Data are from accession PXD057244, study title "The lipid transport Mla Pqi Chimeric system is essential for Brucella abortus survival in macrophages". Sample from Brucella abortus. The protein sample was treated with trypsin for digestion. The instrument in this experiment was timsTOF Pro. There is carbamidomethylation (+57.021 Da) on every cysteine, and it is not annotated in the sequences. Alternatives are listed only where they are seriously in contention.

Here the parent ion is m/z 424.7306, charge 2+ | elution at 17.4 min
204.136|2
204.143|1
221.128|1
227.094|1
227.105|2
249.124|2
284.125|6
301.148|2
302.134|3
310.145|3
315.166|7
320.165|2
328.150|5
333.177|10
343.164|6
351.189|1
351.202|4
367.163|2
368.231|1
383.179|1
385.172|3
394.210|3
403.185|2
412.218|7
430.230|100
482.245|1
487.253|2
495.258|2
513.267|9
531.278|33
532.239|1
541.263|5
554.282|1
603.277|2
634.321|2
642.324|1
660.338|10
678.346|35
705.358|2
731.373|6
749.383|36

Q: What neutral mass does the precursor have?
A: Neutral mass: 847.447 Da; formula: (m/z − 1.00728) × 2.

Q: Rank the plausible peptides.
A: VAFTPEGK
Match confidence: confident
Alternatives: none

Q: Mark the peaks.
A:
- 204.136: y(2)
- 221.128: internal FT-CO
- 227.105: internal PE
- 249.124: internal FT
- 284.125: internal PEG
- 315.166: y(3)-H2O
- 328.150: internal TPE
- 333.177: y(3)
- 385.172: internal TPEG
- 412.218: y(4)-H2O
- 430.230: y(4)
- 513.267: y(5)-H2O
- 531.278: y(5)
- 660.338: y(6)-H2O
- 678.346: y(6)
- 731.373: y(7)-H2O
- 749.383: y(7)

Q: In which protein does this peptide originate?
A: 2-oxoglutarate dehydrogenase E1 component (sucA, Q57AX5), residues 237 to 244.